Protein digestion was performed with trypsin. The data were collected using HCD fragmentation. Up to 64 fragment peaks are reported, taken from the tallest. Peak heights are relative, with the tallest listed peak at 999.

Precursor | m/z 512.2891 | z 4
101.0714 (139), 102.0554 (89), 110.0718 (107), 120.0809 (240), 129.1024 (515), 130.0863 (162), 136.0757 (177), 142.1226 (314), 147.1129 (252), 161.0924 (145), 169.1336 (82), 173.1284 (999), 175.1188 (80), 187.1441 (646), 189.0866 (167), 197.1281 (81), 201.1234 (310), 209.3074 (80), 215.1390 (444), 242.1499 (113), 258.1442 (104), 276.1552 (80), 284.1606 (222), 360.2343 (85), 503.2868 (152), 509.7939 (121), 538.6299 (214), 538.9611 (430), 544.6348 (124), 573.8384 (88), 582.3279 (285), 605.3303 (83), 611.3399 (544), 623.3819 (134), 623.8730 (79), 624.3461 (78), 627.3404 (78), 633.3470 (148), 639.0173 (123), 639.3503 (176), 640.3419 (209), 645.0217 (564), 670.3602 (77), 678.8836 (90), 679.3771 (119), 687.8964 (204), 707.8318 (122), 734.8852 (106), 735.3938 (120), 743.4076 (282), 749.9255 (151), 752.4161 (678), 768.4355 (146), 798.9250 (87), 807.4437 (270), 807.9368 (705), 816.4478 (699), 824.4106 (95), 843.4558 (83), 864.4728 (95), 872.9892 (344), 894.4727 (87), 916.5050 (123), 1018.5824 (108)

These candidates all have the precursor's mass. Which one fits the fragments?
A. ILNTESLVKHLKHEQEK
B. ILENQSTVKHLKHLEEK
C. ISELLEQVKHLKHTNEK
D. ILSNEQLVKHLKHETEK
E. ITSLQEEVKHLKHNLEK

E

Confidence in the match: 99%
Annotation: 101.0714: Q immonium, 102.0554: E immonium, 110.0718: H immonium, 129.1024: y(1)-H2O, 130.0863: y(1)-NH3, 147.1129: y(1), 161.0924: int(TS-CO), 173.1284: int(SL-CO), 187.1441: a(2), 189.0866: int(TS), 197.1281: b(2)-H2O, 201.1234: int(SL), 215.1390: b(2), 242.1499: int(LQ), 258.1442: y(2)-H2O, 276.1552: y(2), 284.1606: b(3)-H2O, 503.2868: y(4), 509.7939: y(8)++, 544.6348: y(13)+++, 573.8384: y(9)++, 582.3279: y(14)+++, 611.3399: y(15)+++, 640.3419: y(5), 645.0217: y(16)+++, 679.3771: y(11)-NH3++, 687.8964: y(11)++, 743.4076: y(12)-H2O++, 752.4161: y(12)++, 768.4355: y(6), 807.4437: y(13)-H2O++, 807.9368: y(13)-NH3++, 816.4478: y(13)++, 864.4728: y(14)-NH3++, 872.9892: y(14)++, 916.5050: y(15)++, 1018.5824: y(8)